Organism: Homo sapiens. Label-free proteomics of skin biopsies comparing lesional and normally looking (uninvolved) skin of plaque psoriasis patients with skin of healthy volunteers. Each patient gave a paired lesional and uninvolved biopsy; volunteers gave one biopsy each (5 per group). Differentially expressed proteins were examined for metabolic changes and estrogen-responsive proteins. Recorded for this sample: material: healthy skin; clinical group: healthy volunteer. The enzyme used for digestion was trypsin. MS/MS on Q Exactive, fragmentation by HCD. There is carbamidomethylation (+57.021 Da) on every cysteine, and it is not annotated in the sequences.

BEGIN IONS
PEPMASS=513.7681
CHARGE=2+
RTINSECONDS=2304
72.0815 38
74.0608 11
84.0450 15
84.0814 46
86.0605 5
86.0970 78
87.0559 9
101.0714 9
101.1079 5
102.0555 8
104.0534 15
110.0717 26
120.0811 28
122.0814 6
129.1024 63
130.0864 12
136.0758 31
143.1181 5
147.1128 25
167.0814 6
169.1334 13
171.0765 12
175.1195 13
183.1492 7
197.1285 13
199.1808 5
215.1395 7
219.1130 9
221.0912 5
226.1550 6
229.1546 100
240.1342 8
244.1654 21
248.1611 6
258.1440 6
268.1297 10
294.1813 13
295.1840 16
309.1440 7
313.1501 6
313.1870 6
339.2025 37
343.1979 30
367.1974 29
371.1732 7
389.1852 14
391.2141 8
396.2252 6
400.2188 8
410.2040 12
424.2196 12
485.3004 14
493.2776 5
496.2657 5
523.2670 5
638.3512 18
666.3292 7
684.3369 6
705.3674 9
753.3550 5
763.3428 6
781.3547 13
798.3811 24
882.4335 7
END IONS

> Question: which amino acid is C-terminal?
The residue is leucine or isoleucine (L/I).

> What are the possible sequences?
KEMPPTNPI
Certainty: 0.95
Other possibilities: none

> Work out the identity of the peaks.
- 74.06: T immonium
- 84.05: E-H2O immonium
- 84.08: K-NH3 immonium
- 86.10: L/I immonium
- 87.06: N immonium
- 101.11: a1
- 102.06: E immonium
- 104.05: M immonium
- 229.15: y2
- 240.13: b2-H2O
- 258.14: b2
- 313.15: int. PTN
- 343.20: y3
- 371.17: b3-H2O
- 389.19: b3
- 410.20: int. PPTN
- 638.35: y6
- 666.33: b6-H2O
- 684.34: b6
- 781.35: b7-NH3
- 798.38: b7

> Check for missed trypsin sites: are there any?
1, C-terminal to K1.

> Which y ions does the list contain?
y2, y3 and y6.